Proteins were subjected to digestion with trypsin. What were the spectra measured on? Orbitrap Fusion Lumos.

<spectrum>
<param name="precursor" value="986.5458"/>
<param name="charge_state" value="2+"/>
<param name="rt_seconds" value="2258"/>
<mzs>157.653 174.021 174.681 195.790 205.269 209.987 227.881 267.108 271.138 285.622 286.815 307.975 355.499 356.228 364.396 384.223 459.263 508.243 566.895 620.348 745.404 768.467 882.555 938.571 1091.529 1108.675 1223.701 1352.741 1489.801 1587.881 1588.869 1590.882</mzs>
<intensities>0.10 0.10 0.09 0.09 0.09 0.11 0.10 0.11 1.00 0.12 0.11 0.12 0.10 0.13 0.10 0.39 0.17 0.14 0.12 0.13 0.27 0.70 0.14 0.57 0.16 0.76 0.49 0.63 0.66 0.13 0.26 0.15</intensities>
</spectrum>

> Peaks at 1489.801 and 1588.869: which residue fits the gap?
Peak-to-peak difference 99.068; matches valine (V), residue mass 99.068.

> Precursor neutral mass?
(m/z − 1.00728) × 2 = 1971.077 Da.

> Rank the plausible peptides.
AAQIVHEDGIGIPVLLGNR (0.99)

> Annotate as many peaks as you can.
271.14 -> b3, 1108.68 -> y11, 768.47 -> y7, 1489.80 -> y14, 1352.74 -> y13, 938.57 -> y9, 1223.70 -> y12, 384.22 -> b4, 745.40 -> y14^2, 1588.87 -> y15, 459.26 -> y4, 356.23 -> a4, 620.35 -> b6, 267.11 -> HE internal

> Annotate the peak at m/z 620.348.
Ion: b6. m/z: 620.348. Corresponds to the first 6 residues (AAQIVH), charge 1+.

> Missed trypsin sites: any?
No site was missed.

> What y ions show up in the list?
y4, y7, y9, y11, y12, y13, y14 and y15.

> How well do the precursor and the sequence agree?
Referenced to the computed m/z of 986.5524, the error is -6.6 ppm.